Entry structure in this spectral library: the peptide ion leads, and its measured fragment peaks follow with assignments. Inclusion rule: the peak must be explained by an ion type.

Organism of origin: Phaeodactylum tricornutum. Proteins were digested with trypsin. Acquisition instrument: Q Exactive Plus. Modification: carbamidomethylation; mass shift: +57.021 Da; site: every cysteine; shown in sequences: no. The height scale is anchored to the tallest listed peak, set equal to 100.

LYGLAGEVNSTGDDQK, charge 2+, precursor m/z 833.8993
mz:129.065 int:4 [int AG];
mz:129.102 int:25 [y1-H2O];
mz:130.086 int:7 [y1-NH3];
mz:136.075 int:66 [Y immonium];
mz:143.117 int:21 [int GL-CO];
mz:147.112 int:11 [y1];
mz:159.076 int:3 [int TG];
mz:171.112 int:12 [int GL];
mz:185.128 int:7 [int LA];
mz:187.070 int:3 [int GE];
mz:221.091 int:10 [int YG];
mz:242.148 int:14 [int GLA];
mz:244.092 int:3 [int DQ];
mz:249.158 int:62 [a2];
mz:257.158 int:7 [y2-H2O];
mz:258.107 int:9 [int AGE];
mz:258.143 int:15 [y2-NH3];
mz:275.170 int:19 [y2];
mz:277.153 int:40 [b2];
mz:286.139 int:3 [int GEV];
mz:299.168 int:7 [int GLAG];
mz:334.174 int:100 [b3];
mz:390.195 int:16 [y3];
mz:405.212 int:14 [int YGLA];
mz:505.223 int:4 [y4];
mz:562.245 int:20 [y5];
mz:663.290 int:15 [y6];
mz:750.322 int:26 [y7];
mz:847.334 int:4 [y8-NH3];
mz:864.367 int:33 [y8];
mz:963.433 int:29 [y9];
mz:1092.474 int:13 [y10];
mz:1132.471 int:3 [y11-NH3];
mz:1149.500 int:43 [y11];
mz:1220.532 int:44 [y12];
mz:1333.604 int:4 [y13];
mz:1390.645 int:18 [y14]
Estimated probability: 99%

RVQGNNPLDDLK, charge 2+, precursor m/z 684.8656
mz:101.071 int:24 [Q immonium];
mz:129.102 int:83 [y1-H2O];
mz:130.086 int:46 [y1-NH3];
mz:147.112 int:82 [y1];
mz:242.186 int:10 [y2-H2O];
mz:260.196 int:65 [y2];
mz:326.170 int:9 [b6-H2O 2+];
mz:335.174 int:15 [b6 2+];
mz:375.225 int:23 [y3];
mz:383.701 int:8 [b7 2+];
mz:441.198 int:19 [int PLDD];
mz:490.250 int:15 [y4];
mz:555.301 int:10 [b5];
mz:641.347 int:7 [a6];
mz:652.314 int:10 [b6-NH3];
mz:669.341 int:67 [b6];
mz:676.353 int:14 [precursor-NH3 2+];
mz:700.390 int:12 [y6];
mz:851.479 int:10 [a8];
mz:879.479 int:10 [b8];
mz:994.504 int:27 [b9];
mz:1092.506 int:11 [b10-NH3];
mz:1109.531 int:100 [b10];
mz:1222.612 int:17 [b11]
Estimated probability: 99%

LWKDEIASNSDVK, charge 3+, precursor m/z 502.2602
mz:129.102 int:100 [y1-H2O];
mz:130.086 int:28 [y1-NH3];
mz:147.113 int:44 [y1];
mz:159.091 int:31 [W immonium];
mz:246.181 int:46 [y2];
mz:272.172 int:29 [a2];
mz:300.171 int:12 [b2];
mz:404.139 int:11 [int SNSD];
mz:448.239 int:14 [y4];
mz:562.282 int:13 [y5];
mz:644.339 int:14 [a5];
mz:649.312 int:35 [y6];
mz:672.333 int:18 [b5];
mz:720.349 int:35 [y7];
mz:1077.499 int:10 [y10]
Estimated probability: 99%